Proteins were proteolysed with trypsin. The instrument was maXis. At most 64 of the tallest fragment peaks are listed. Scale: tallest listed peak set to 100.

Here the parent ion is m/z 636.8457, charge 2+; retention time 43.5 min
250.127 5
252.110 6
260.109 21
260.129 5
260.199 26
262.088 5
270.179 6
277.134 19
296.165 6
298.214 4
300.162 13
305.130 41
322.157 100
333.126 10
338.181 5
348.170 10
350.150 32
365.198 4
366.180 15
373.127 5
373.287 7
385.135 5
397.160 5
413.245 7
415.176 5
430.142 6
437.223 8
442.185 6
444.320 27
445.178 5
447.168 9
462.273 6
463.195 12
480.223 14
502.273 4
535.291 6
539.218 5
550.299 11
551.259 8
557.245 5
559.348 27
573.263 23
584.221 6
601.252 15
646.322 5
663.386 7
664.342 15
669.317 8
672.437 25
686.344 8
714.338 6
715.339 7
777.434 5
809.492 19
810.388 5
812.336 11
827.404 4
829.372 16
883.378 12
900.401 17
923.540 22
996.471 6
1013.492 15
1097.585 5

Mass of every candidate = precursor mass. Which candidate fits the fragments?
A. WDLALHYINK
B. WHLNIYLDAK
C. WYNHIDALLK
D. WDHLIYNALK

Which one? C, WYNHIDALLK.

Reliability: 99%
Annotation: 260.199 y2 | 373.287 y3 | 444.320 y4 | 559.348 y5 | 672.437 y6 | 809.492 y7 | 923.540 y8 | 462.273 y8++ | 350.150 b2 | 601.252 b4 | 714.338 b5 | 829.372 b6 | 900.401 b7 | 1013.492 b8 | 535.291 y9-NH3++ | 447.168 b3-NH3 | 584.221 b4-NH3 | 812.336 b6-NH3 | 883.378 b7-NH3 | 442.185 b7-NH3++ | 996.471 b8-NH3 | 322.157 a2 | 573.263 a4 | 686.344 a5 | 252.110 internal NH | 298.214 internal ALL | 365.198 internal NHI | 366.180 internal HID | 413.245 internal IDAL | 415.176 internal YNH | 480.223 internal NHID